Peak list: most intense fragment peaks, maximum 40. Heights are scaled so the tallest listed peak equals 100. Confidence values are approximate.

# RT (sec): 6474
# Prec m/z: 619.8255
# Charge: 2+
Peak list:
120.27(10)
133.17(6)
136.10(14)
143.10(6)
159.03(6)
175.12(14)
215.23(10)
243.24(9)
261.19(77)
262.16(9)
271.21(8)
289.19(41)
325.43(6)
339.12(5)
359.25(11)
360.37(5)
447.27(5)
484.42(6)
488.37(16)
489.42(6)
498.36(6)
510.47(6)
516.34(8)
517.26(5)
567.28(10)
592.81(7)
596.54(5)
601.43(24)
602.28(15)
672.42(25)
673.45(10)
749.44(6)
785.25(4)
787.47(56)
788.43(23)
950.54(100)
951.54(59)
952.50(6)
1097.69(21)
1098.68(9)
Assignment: (ac)-VFYDAIEALR
How sure: 0.75
Could also be: other, 0.25
Neutral mass: 1237.636 Da
Labelled peaks: 175.12 -> y1, 359.25 -> y3, 488.37 -> y4, 601.43 -> y5, 672.42 -> y6, 787.47 -> y7, 950.54 -> y8, 1097.69 -> y9, 289.19 -> b2, 567.28 -> b4, 261.19 -> a2, 271.21 -> b2-H2O or y2-NH3, 120.27 -> imm(F), 136.10 -> imm(Y), 489.42 -> y4 iso1, 673.45 -> y6 iso1, 788.43 -> y7 iso1, 1098.68 -> y9 iso1

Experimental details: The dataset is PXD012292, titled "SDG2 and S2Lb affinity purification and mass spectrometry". This sample is of Arabidopsis thaliana origin. Conditions of this sample: material: seedlings; time: 10 days old. Cleaved with trypsin. Instrument of acquisition: Orbitrap Fusion. Expect fragment mass errors of up to 0.5 m/z.